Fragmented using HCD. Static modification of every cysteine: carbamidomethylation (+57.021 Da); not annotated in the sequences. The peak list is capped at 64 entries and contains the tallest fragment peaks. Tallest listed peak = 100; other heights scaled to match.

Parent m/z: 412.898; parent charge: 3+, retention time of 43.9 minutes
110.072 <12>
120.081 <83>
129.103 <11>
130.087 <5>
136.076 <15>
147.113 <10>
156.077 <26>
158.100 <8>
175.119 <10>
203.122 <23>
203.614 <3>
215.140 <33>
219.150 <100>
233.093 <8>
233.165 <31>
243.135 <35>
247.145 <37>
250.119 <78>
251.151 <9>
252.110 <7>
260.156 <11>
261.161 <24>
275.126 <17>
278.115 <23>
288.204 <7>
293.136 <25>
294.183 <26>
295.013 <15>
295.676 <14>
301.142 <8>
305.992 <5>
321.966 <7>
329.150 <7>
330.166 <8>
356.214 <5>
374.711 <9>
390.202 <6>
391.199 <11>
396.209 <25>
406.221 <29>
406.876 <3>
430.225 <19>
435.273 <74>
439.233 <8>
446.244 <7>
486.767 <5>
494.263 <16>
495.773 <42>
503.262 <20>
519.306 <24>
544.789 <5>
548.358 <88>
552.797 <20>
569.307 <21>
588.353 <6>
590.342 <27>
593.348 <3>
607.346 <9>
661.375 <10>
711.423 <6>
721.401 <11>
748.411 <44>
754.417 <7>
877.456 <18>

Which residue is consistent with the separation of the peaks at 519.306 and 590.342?
That is a gap of 71.036, so it matches alanine (A) (residue mass 71.037).

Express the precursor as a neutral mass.
From (m/z − 1.00728) × 3 we get 1235.672 Da.

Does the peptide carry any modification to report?
No reportable modification.

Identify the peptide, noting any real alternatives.
VFLESAALIHH, 0.99

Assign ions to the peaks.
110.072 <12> immonium H
120.081 <83> immonium F
129.103 <11> none
130.087 <5> none
136.076 <15> none
147.113 <10> none
156.077 <26> y1
158.100 <8> none
175.119 <10> none
203.122 <23> none
203.614 <3> y3 2+
215.140 <33> LE-CO internal
219.150 <100> a2
233.093 <8> none
233.165 <31> FL-CO internal
243.135 <35> LE internal
247.145 <37> b2
250.119 <78> none
251.151 <9> IH internal
252.110 <7> none
260.156 <11> y4 2+
261.161 <24> FL internal
275.126 <17> y2-H2O
278.115 <23> none
288.204 <7> none
293.136 <25> y2
294.183 <26> none
295.013 <15> none
295.676 <14> y5 2+
301.142 <8> none
305.992 <5> none
321.966 <7> none
329.150 <7> none
330.166 <8> LES internal
356.214 <5> none
374.711 <9> y7 2+
390.202 <6> FLE internal
391.199 <11> none
396.209 <25> none
406.221 <29> y3
406.876 <3> none
430.225 <19> y8-H2O 2+
435.273 <74> ALIH internal
439.233 <8> y8 2+
446.244 <7> none
486.767 <5> y9-H2O 2+
494.263 <16> none
495.773 <42> y9 2+
503.262 <20> none
519.306 <24> y4
544.789 <5> none
548.358 <88> none
552.797 <20> none
569.307 <21> y10 2+
588.353 <6> none
590.342 <27> y5
593.348 <3> none
607.346 <9> none
661.375 <10> y6
711.423 <6> none
721.401 <11> none
748.411 <44> y7
754.417 <7> none
877.456 <18> y8

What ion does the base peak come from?
That peak, m/z 219.150, is a2: the first 2 residues (VF), charge 1+, minus CO.